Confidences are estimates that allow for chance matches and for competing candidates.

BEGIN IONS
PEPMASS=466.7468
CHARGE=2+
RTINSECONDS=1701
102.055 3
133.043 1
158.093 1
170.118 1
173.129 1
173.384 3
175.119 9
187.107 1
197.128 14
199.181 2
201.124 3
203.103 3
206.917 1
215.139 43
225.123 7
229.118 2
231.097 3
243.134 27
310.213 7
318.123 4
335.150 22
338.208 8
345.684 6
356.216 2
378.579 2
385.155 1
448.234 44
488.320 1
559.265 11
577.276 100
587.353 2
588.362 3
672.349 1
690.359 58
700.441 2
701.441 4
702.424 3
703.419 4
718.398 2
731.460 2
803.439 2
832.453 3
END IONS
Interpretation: ELIEIC(+57.02)R
How sure: 0.99
Other contenders: none close
Chemical formula: C39H69N11O13S
Calculated monoisotopic mass: 931.4797 Da
Error: -0.7 ppm
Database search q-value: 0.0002
Protein's organism: Ferrimicrobium acidiphilum
Order taken from the database: none
Fragment ions: y1 +R 175.119; y2 +C(+57.02) 335.150; y3 +I 448.234; y4 +E 577.276; y5 +I 690.359; y5^2 345.684; y6 +L 803.439; b2 +EL 243.134; b3 +I 356.216; y1-NH3 158.093; y2-NH3 318.123; y4-H2O 559.265; y5-H2O 672.349; b2-H2O 225.123; b3-H2O 338.208; a1 102.055; a2 215.139; immonium C(cam) 133.043

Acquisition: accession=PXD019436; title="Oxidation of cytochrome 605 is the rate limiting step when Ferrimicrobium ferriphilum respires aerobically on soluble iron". The material is from Ferrimicrobium acidiphilum DSM 19497. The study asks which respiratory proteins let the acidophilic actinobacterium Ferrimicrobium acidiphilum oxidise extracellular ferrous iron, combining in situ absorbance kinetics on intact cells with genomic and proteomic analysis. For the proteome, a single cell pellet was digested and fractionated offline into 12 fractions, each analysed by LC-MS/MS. Conditions of this sample: strain: DSM 19497; material: cells. Digest: trypsin. Fragmentation: HCD; instrument: Orbitrap Fusion.